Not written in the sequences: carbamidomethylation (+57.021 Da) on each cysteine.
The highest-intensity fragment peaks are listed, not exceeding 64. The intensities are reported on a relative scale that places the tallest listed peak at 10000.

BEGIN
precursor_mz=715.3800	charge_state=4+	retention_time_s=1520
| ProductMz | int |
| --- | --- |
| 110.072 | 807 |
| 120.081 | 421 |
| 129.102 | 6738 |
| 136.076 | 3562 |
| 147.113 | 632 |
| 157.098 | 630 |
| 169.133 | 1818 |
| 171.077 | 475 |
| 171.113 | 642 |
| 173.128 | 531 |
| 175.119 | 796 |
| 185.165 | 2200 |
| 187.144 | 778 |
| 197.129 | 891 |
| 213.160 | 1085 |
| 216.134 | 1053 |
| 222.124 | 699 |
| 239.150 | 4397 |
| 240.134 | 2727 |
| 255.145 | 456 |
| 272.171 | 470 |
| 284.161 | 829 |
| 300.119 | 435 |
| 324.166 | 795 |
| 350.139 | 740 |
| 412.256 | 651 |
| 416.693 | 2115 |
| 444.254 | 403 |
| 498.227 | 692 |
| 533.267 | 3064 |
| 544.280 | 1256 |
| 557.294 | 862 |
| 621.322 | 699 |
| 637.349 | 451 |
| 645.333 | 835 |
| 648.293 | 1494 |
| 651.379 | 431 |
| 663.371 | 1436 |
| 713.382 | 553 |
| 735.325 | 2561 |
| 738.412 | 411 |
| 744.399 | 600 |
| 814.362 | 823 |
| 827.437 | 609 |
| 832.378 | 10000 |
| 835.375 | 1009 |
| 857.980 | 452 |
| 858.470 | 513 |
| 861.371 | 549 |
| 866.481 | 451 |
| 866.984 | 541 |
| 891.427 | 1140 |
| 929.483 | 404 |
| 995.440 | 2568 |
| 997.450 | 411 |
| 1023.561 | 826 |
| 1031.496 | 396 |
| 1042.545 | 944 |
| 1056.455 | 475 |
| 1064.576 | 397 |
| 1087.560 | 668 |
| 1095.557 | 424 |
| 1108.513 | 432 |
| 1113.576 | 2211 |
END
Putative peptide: QKPVSKPGPNKVTSSITIYPSDSSSPR with an M+1 precursor
Match probability: 50%
Other candidates: Q(deam)KPVSKPGPNKVTSSITIYPSDSSSPR, probability 20%; QKPVSKPGPN(deam)KVTSSITIYPSDSSSPR, probability 15%
Protein match: Leucine zipper protein 1 (LUZP1, Q86V48); Protein positions: 781-807; Neutral mass: 2857.491 Da (M+1 peak)
Annotated peaks under the best match: 175.12: y1 | 272.17: y2 | 533.27: y5 | 648.29: y6 | 735.33: y7 | 832.38: y8 | 416.69: y8 2+ | 995.44: y9 | 498.23: y9 2+ | 1095.56: y21 2+ | 255.15: y2-NH3 | 814.36: y8-H2O | 239.15: b2-H2O | 240.13: b2-NH3 | 651.38: b6-NH3 | 866.98: b17-NH3 2+ | 169.13: int PV-CO | 197.13: int PV | 216.13: int SK | 284.16: int PVS | 300.12: int PSD | 412.26: int KPVS | 136.08: immonium Y

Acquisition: Species: Homo sapiens. The digestion used trypsin. The data were collected using HCD fragmentation.